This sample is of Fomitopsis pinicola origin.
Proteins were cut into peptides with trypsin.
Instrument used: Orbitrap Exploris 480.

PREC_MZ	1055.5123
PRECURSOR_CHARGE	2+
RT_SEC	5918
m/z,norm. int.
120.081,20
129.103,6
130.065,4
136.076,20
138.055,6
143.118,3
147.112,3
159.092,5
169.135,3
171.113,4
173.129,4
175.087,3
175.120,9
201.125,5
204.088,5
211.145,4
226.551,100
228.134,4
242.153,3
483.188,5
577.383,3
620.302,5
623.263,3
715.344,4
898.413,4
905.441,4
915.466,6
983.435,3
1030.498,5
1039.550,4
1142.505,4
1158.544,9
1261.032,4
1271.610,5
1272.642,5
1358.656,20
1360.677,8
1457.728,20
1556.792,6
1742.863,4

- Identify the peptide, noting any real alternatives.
  YGFDAVVSLQDLSEFYTR, near certain, 99%

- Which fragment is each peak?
  y1 at 175.120, y5 at 715.344, y7 at 915.466, y8 at 1030.498, y9 at 1158.544, y10 at 1271.610, y11 at 1358.656, y12 at 1457.728, y13 at 1556.792, y15 at 1742.863, b4 at 483.188, y7-NH3 at 898.413, internal-AV-CO at 143.118, internal-AV at 171.113, internal-SL-CO at 173.129, internal-SL at 201.125, internal-LQ at 242.153, imm(F) at 120.081, imm(Y) at 136.076

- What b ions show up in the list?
  b4.

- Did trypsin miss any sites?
  Count: 0.

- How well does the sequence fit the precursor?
  The calculated m/z is 1055.5100, so the error is +2.2 ppm.

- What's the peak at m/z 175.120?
  The identity of the m/z 175.120 peak is y1: the last residue (R), charge 1+.